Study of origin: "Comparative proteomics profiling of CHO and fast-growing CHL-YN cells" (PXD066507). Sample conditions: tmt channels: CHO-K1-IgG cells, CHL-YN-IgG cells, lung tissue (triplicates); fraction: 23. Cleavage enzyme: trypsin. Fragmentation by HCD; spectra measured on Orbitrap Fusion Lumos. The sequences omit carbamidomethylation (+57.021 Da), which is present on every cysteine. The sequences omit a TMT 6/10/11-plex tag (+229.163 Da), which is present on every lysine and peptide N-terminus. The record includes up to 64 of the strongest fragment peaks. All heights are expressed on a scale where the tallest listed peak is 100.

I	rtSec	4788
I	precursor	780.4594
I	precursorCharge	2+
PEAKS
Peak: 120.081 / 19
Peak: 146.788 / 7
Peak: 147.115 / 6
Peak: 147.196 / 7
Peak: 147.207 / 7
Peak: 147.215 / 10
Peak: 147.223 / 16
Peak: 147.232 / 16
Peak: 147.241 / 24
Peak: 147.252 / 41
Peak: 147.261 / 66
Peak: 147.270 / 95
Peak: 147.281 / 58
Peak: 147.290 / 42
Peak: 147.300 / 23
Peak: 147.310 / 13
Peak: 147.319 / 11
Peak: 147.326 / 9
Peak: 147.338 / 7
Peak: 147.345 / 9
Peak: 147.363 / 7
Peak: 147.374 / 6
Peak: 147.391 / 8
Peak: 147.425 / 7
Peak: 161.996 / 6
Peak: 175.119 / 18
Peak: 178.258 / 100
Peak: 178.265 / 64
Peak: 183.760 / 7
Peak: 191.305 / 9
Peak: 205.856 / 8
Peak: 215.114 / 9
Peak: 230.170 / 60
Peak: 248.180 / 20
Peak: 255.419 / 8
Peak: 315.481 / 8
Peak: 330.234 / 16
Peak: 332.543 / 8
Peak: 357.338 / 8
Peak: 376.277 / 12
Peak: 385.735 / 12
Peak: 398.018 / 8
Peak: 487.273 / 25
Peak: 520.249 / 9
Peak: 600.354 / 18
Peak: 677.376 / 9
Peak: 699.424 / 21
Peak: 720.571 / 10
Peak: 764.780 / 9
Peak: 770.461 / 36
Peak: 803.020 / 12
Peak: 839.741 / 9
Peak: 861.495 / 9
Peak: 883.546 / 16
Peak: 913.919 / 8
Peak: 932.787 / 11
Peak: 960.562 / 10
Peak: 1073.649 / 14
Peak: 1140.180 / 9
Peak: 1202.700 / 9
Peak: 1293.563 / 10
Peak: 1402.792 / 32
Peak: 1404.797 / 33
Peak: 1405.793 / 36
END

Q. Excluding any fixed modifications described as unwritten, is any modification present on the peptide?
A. The answer is no.

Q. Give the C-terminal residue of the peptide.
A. R (arginine).

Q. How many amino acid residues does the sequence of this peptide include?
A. 12 residues in total.

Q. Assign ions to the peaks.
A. {"175.119": "y1", "677.376": "y6", "861.495": "y8", "960.562": "y9", "1073.649": "y10", "1202.700": "y11", "487.273": "b2", "600.354": "b3", "699.424": "b4", "770.461": "b5", "883.546": "b6", "215.114": "y2-NH3", "330.234": "a1", "120.081": "immonium F", "230.170": "intact tag"}

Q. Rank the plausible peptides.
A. QEIVALLNAFGR [0.99]

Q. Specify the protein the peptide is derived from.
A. ERO1-like protein beta isoform X1 (Ero1b, A0A8C2N4H7), residues 437 to 448.

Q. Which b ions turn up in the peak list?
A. b2, b3, b4, b5 and b6.